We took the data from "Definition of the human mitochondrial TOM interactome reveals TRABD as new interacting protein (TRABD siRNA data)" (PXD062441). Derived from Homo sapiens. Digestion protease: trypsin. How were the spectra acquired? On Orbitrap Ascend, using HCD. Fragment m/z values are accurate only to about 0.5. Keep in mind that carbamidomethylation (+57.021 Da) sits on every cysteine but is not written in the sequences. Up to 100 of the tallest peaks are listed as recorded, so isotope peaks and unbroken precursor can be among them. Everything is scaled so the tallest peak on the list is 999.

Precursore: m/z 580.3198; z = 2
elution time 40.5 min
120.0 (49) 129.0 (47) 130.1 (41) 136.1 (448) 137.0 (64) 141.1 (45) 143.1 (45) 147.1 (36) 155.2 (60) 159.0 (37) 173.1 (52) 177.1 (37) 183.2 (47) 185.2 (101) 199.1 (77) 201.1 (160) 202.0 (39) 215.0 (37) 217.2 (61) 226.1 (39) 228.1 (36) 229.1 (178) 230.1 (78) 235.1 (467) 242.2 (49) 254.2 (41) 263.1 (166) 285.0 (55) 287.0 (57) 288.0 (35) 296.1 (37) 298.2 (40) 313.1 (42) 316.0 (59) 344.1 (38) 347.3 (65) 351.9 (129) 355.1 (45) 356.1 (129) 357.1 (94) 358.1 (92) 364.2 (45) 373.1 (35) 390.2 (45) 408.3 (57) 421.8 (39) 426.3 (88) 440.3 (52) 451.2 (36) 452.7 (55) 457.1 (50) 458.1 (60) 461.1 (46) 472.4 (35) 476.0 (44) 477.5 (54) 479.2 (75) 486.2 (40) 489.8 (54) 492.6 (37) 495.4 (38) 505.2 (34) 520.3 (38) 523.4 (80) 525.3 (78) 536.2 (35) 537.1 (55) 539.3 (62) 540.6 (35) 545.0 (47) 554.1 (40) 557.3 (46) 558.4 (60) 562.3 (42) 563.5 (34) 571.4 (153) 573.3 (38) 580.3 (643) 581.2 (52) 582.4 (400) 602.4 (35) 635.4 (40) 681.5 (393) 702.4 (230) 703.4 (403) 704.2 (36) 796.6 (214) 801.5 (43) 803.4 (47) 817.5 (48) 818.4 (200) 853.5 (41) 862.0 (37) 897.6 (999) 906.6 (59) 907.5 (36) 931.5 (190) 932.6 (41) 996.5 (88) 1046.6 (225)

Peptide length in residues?
The peptide has 10 residues.

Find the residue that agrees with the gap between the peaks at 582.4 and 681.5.
Between the peaks lies a gap of 99.1, matching valine (V), for which the residue mass is 99.1.

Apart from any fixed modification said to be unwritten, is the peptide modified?
Yes. Reportable: a heavy SILAC label on R10.

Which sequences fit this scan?
YVTDVGVLQR(+10) (0.99)

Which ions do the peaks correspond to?
| m/z | ion |
|---|---|
| 185.2 | y1 |
| 235.1 | a2 |
| 263.1 | b2 |
| 313.1 | y2 |
| 364.2 | b3 |
| 408.3 | y3-H2O |
| 426.3 | y3 |
| 451.2 | a4 |
| 479.2 | b4 |
| 525.3 | y4 |
| 571.4 | p-H2O^2+ |
| 582.4 | y5 |
| 635.4 | b6 |
| 681.5 | y6 |
| 796.6 | y7 |
| 897.6 | y8 |
| 996.5 | y9 |

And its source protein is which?
Cell division control protein 45 homolog (CDC45, O75419), residues 238 to 247.

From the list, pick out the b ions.
b2, b3, b4 and b6.

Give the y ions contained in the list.
y1, y2, y3, y4, y5, y6, y7, y8 and y9.